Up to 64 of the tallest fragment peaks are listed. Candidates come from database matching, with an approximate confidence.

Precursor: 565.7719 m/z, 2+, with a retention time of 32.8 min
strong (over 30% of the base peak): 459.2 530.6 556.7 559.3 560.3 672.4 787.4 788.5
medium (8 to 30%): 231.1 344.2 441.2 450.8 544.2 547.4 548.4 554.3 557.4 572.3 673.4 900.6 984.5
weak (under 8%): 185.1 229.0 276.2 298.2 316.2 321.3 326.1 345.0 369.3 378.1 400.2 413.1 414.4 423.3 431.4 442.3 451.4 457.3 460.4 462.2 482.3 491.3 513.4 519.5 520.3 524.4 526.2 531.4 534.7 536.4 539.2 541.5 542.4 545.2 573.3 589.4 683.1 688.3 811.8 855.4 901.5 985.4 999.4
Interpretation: N(deam)DLDLPWEK
Confidence in the match: secure
Modified residues: deamidation on N1 | Calculated monoisotopic mass: 1129.5292 Da | Precursor mass error: +0.1 ppm | Intensity explained: 72% | Bonds covered: 7 of 8 | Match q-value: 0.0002 | Species: Eubacterium limosum | Precursor neutral mass: 1129.529 Da | Order not shown by the fragments: N1-D2
Marked peaks: y2+ +EK 276.2, y3+ +W 462.2, y4+ +P 559.3, y5+ +L 672.4, y6+ +D 787.4, y7+ +L 900.6, y7++ 450.8, b2+ +N(deam)D 231.1, b3+ +L 344.2, b4+ +D 459.2, b5+ +L 572.3, b7+ +PW 855.4, b8+ +E 984.5, b3-H2O+ 326.1, b4-H2O+ 441.2, b5-H2O+ 554.3, a3+ 316.2, parent-H2O++ 556.7, b4-H2O+ isotope 442.3, b4+ isotope 460.4, y4+ isotope 560.3, b5+ isotope 573.3, y5+ isotope 673.4, y6+ isotope 788.5, y7+ isotope 901.5, b8+ isotope 985.4

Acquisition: The sample was obtained from Eubacterium limosum. Proteome of Eubacterium limosum grown on gamma-butyrobetaine to identify enzymes for its demethylation. Four biological replicate cultures were analyzed; comparison to lactate-grown cells comes from earlier datasets. Conditions of this sample: strain: ATCC 8486; genome: CP019962.1; material: cells; treatment: gamma-butyrobetaine as growth substrate; dose: 50 mM; medium: defined anaerobic low salt medium. The peptides come from proteins digested with trypsin. The spectra were recorded on Orbitrap Fusion. The fragment scans are low resolution (about ±0.5 m/z).